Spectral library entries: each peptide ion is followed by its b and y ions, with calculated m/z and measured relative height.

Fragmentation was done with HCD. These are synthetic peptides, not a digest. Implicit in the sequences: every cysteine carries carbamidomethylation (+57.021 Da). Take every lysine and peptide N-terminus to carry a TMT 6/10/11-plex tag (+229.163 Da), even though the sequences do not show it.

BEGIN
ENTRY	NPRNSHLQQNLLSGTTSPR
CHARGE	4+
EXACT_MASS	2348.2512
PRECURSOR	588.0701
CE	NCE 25
m/e       int       assignment
392.886   2         b8(3+)
435.572   7         b9(3+)
460.251   5         y4
468.254   5         b6(2+)
473.587   64        b10(3+)
511.281   67        b11(3+)
524.796   2         b7(2+)
548.976   7         b12(3+)
561.299   12        y5
577.987   10        b13(3+)
587.315   2         y11(2+)
588.825   100       b8(2+)
618.321   21        y6
652.855   5         b9(2+)
705.353   64        y7
709.876   31        b10(2+)
766.418   33        b11(2+)
818.437   24        y8
822.960   10        b12(2+)
931.521   2         y9
END

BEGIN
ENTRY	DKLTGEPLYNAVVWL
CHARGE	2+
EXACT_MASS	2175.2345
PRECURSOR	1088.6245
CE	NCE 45
m/e       int       assignment
318.181   4         y2
345.197   12        b1
600.355   100       b7(2+)
656.897   57        b8(2+)
702.455   9         b2
738.429   13        b9(2+)
795.451   18        b10(2+)
815.539   7         b3
830.969   3         b11(2+)
916.587   5         b4
973.608   6         b5
1102.651  20        b6
1199.704  3         b7
1312.788  4         b8
1475.851  1         b9
END

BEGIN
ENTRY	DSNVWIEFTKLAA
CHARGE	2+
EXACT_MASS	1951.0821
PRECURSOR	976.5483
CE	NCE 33
m/e       int       assignment
345.197   47        b1
432.229   24        b2
546.272   83        b3
631.434   27        y4
645.341   100       b4
732.482   25        y5
804.453   4         y12(2+)
831.420   75        b5
839.964   94        b10(2+)
879.550   30        y6
896.506   80        b11(2+)
932.024   66        b12(2+)
944.504   43        b6
1008.593  50        y7
1073.547  37        b7
1121.677  29        y8
1220.615  14        b8
1307.756  36        y9
1321.663  9         b9
1406.824  7         y10
1520.867  4         y11
1607.899  8         y12
END

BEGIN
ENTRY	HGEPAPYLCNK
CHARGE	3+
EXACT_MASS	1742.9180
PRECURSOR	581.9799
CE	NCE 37
m/e       int       assignment
184.118   2         b1(2+)
212.629   1         b2(2+)
277.150   13        b3(2+)
325.678   70        y3(2+)
361.195   34        b5(2+)
367.229   19        b1
376.276   27        y1
382.220   2         y4(2+)
409.722   23        b6(2+)
424.251   9         b2
490.319   50        y2
491.253   2         b7(2+)
512.278   8         y6(2+)
553.293   74        b3
650.349   100       y3
721.383   98        b5
763.433   41        y4
818.436   1         b6
926.497   13        y5
981.499   13        b7
1023.549  10        y6
1094.583  3         b8
END

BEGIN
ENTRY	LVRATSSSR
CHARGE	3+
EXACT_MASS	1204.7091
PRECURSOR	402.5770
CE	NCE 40
m/e       int       assignment
175.119   93        y1
262.151   15        y2
299.716   23        b3(2+)
343.254   100       b1
349.183   28        y3
382.704   5         y7(2+)
385.758   8         b5(2+)
429.274   9         b6(2+)
432.238   15        y8(2+)
436.215   63        y4
442.323   44        b2
472.790   12        b7(2+)
516.306   18        b8(2+)
537.263   43        y5
608.300   51        y6
END

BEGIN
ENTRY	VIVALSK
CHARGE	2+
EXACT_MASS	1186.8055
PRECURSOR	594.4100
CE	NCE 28
m/e       int       assignment
329.239   100       b1
376.276   19        y1
442.323   60        b2
463.308   38        y2
541.391   56        b3
576.392   36        y3
612.428   42        b4
647.429   59        y4
725.512   23        b5
746.497   45        y5
812.544   8         b6
859.581   63        y6
END

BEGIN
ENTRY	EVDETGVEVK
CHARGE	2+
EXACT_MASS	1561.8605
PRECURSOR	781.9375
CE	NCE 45
m/e       int       assignment
359.213   100       b1
376.276   55        y1
458.281   25        b2
475.344   29        y2
573.308   83        b3
604.387   20        y3
702.351   23        b4
760.477   10        y5
803.398   13        b5
860.420   32        b6
959.488   11        b7
990.567   3         y7
1088.531  8         b8
END

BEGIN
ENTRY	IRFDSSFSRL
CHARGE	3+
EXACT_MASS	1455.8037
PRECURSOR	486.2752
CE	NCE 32
m/e       int       assignment
132.102   3         y1
250.181   9         b2(2+)
288.203   1         y2
323.716   2         b3(2+)
343.254   4         b1
375.235   9         y3
381.229   100       b4(2+)
424.745   4         b5(2+)
468.261   9         b6(2+)
522.303   14        y4
541.795   12        b7(2+)
557.786   2         y9(2+)
585.311   13        b8(2+)
609.336   13        y5
696.367   33        y6
811.394   3         y7
958.463   3         y8
END